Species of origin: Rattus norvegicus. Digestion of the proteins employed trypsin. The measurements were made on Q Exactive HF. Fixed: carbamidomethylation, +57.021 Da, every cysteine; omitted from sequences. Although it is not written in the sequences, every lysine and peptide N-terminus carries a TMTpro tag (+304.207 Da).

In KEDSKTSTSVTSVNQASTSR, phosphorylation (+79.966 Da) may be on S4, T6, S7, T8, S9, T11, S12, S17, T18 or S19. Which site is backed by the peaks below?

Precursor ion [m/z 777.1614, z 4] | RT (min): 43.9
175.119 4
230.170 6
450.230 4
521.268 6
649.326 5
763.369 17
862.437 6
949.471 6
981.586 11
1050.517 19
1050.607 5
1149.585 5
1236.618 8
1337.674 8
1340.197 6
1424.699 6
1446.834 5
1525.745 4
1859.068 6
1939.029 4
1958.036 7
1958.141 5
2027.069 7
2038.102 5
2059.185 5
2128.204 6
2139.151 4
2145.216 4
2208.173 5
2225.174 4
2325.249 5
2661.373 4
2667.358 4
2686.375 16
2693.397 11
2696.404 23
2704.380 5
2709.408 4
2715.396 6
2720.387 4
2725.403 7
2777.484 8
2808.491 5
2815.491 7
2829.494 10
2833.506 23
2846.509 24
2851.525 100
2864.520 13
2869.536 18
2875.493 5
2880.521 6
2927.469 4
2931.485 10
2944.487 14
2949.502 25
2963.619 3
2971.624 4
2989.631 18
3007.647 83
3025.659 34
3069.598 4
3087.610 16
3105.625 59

The ions y15 at 1525.745 and y16 at 1958.036 fit S4 and not T6. S4, not S7, is consistent with y14 at 1424.699, y15 at 1525.745 and y16 at 1958.036. ion(s): y13 at 1337.674, y14 at 1424.699 and y16 at 1958.036 | fits: S4 | does not fit: T8. The answer is S4, corresponding to KEDS(+79.97)KTSTSVTSVNQASTSR.

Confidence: almost certain
Interpreted peaks: {"y1": 175.12, "y4": 450.23, "y5": 521.27, "y6": 649.33, "y7": 763.37, "y8": 862.44, "y9": 949.47, "b3": 981.59, "y10": 1050.52, "b4-H3PO4": 1050.61, "y11": 1149.59, "y12": 1236.62, "y13": 1337.67, "y14": 1424.70, "y15": 1525.75, "b9-H3PO4": 1859.07, "b9-H2O": 1939.03, "y16": 1958.04, "b10-H3PO4": 1958.14, "y17-H3PO4": 2027.07, "b10-H2O": 2038.10, "b11-H3PO4": 2059.19, "b11-H2O": 2139.15, "b13-H2O": 2325.25, "b17-H2O": 2725.40, "precursor": 3105.63}